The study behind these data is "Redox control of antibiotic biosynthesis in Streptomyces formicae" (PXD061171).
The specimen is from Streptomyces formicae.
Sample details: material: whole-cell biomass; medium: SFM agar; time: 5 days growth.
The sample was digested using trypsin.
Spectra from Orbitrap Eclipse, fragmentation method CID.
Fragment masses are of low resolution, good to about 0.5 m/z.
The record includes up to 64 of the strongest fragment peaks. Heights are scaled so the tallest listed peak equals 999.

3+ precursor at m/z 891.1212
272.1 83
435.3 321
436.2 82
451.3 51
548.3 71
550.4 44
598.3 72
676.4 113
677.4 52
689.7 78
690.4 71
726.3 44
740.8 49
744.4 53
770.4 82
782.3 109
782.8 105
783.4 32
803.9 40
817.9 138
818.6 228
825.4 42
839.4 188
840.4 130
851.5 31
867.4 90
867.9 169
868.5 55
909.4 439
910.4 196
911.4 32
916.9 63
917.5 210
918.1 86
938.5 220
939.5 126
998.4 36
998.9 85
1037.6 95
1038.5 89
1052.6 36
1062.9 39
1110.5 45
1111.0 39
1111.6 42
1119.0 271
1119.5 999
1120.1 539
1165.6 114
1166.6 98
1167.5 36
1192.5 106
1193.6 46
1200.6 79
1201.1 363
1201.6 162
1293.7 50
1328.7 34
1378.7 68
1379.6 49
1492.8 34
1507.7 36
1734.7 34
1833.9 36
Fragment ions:
- y2, 272.1
- y3, 435.3
- y4, 548.3
- y5, 676.4
- y6, 839.4
- y7, 938.5
- y8, 1037.6
- y10, 1165.6
- y11, 1293.7
- y15, 1833.9
- b6, 909.4
- b8, 1192.5
- b9, 1378.7
- b11²⁺, 782.3
- b12²⁺, 817.9
- b13²⁺, 867.9
- b14²⁺, 916.9
- b15²⁺, 998.9
- b17²⁺, 1119.5
- b18²⁺, 1201.1
- y3+i, 436.2
- y5+i, 677.4
- y6+i, 840.4
- b6+i, 910.4
- y7+i, 939.5
- y10+i, 1166.6
- b8+i, 1193.6
- b9+i, 1379.6
Proposed sequence: [+304.2071]-TTDDTAPWWQGAVVYQIYPR
Confidence in the match: 99%
Alternatives: none close
Calculated mass: 2670.3403 Da | Precursor error: +0.6 ppm | Matched intensity: 60% | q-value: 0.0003 | From protein: Alpha-glucosidase/glycosyl hydrolase (KY5_0699, A0A291Q2K4) | Protein's organism: Streptomyces formicae | Precursor neutral mass: 2670.342 Da | Order not fixed by the main ion series: T1-T5, P7-W8, P19-R20